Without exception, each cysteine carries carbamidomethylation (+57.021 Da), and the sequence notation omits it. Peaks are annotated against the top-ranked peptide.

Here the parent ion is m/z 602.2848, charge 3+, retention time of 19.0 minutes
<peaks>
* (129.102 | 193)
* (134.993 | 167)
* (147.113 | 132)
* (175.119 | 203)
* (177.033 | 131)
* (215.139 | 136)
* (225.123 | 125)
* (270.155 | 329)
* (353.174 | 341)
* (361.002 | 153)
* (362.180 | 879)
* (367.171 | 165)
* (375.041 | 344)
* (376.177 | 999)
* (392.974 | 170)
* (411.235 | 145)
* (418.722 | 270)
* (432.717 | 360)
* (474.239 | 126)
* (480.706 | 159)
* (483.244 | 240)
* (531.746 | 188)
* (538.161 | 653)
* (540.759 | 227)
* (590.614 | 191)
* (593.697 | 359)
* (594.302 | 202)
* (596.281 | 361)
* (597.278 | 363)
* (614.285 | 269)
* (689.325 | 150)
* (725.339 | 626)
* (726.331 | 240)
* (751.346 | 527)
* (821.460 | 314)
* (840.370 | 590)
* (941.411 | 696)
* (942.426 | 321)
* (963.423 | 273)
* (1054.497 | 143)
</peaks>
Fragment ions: y1 +R 175.119; y4 +YMQ 597.278; y5 +Q 725.339; y6 +N[Deamidated] 840.370; y7 +T 941.411; y8 +L 1054.497; y9^2 +H 596.281; b5 614.285; b6 +H 751.346; b6^2 376.177; b7^2 +L 432.717; b8^2 +T 483.244; b9^2 +N[Deamidated] 540.759; b6-18^2 367.171; b8-18^2 474.239; b9-18^2 531.746; internal-LT 215.139
Candidate peptides:
  EERQAHLTN[Deamidated]QYMQR: 0.95
Modified residues: deamidation on N9
Molecular formula: C74H117N25O26S
Intensity explained: 50%
From protein: Polyadenylate-binding protein 1 (PABPC1, P11940)
Residues: 372-385
Stretches of unproven order: E1-A5, Y11-Q13

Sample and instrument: The sample was taken from Homo sapiens. Experimental condition: strain: HEK293; material: cells; method: affinity purification LC-MS/MS, Q Exactive. The digest was prepared with trypsin. Peptides were fragmented with HCD.